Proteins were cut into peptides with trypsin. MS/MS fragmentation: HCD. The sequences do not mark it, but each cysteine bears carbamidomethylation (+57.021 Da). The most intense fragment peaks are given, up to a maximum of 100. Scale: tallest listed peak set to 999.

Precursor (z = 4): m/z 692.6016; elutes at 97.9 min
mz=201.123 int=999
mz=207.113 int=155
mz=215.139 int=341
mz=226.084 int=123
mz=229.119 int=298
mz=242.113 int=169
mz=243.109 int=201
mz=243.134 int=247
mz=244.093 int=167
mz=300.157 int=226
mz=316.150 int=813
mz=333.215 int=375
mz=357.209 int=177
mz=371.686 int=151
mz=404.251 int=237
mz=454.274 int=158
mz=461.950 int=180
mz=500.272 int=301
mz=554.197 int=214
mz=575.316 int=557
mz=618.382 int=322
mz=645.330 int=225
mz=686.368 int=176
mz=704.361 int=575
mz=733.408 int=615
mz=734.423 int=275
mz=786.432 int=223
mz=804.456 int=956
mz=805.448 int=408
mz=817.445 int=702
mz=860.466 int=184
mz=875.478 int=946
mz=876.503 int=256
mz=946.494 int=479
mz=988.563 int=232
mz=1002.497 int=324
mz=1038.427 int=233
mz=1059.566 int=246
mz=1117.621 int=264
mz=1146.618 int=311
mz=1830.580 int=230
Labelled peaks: 201.123 (b2), 804.456 (y8), 875.478 (y9), 316.150 (b3), 733.408 (y7), 333.215 (y3), 215.139 (TL internal), 618.382 (y6), 500.272 (b5), 229.119 (DI internal), 1117.621 (y11), 243.134 (IE internal), 404.251 (y4), 988.563 (y10), 300.157 (DIA internal), 645.330 (b6-H2O), 786.432 (y8-H2O), 243.109 (NQ internal), 244.093 (EN internal), 226.084 (EN-H2O internal)
Leading candidate: TVDIAYGGENGFNQAIELAADTLASVK, probability 90%
Modified residues: none
Formula: C121H191N31O43
Calculated mass: 2766.3712 Da
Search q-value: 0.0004
Precursor neutral mass: 2766.377 Da
Order taken from the database: T1-V2, I4-A5, Y6-I16, T22-L23, S25-K27